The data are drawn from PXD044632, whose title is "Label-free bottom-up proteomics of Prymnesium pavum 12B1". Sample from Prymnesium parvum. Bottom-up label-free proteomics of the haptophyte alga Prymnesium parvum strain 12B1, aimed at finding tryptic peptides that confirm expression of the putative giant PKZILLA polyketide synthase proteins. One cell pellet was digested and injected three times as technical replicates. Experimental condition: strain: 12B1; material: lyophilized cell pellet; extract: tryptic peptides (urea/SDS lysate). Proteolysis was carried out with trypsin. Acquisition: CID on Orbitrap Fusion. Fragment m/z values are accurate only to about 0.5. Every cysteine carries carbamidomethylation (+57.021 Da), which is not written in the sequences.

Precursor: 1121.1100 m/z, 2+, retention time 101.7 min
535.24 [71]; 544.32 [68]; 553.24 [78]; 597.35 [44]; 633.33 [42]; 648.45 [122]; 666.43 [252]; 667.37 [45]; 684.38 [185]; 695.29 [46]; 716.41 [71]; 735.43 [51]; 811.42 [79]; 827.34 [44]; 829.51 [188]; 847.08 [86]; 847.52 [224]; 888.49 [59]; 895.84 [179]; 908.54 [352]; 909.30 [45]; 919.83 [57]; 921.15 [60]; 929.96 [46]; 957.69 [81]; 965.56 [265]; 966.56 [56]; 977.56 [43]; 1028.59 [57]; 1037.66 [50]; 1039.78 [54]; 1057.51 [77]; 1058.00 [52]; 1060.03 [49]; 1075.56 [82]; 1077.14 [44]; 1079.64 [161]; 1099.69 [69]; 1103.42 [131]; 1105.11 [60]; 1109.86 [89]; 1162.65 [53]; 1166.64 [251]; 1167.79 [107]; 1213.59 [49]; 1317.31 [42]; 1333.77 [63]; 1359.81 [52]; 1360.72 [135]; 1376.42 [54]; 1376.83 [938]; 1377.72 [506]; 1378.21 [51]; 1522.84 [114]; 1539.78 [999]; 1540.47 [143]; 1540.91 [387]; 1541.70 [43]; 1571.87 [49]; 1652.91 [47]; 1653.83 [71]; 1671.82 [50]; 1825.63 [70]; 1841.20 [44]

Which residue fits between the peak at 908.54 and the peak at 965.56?
Subtraction gives 57.02, which matches the residue mass of glycine (G) (57.02).

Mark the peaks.
y_5 (544.32) | y_8 (811.42) | y_9 (908.54) | y_10 (965.56) | y_11 (1079.64) | y_12 (1166.64) | y_14 (1376.83) | y_15 (1539.78) | y_16 (1652.91) | y_18 2+ (921.15) | y_19 2+ (977.56) | b_10 (1075.56) | b_11 (1162.65) | b_13 (1333.77) | y_14-NH3 (1359.81) | y_15-NH3 (1522.84) | b_7-H2O (684.38) | b_8-H2O (847.52) | b_10-H2O (1057.51) | y_10 isotope (966.56) | y_12 isotope (1167.79) | y_14 isotope (1377.72)

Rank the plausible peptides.
1. SVTISTIYPISNGPPGLQAAVR (confidence 99%)

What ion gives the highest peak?
m/z 1539.78 is assigned as y_15, that is, the last 15 residues (YPISNGPPGLQAAVR), charge 1+.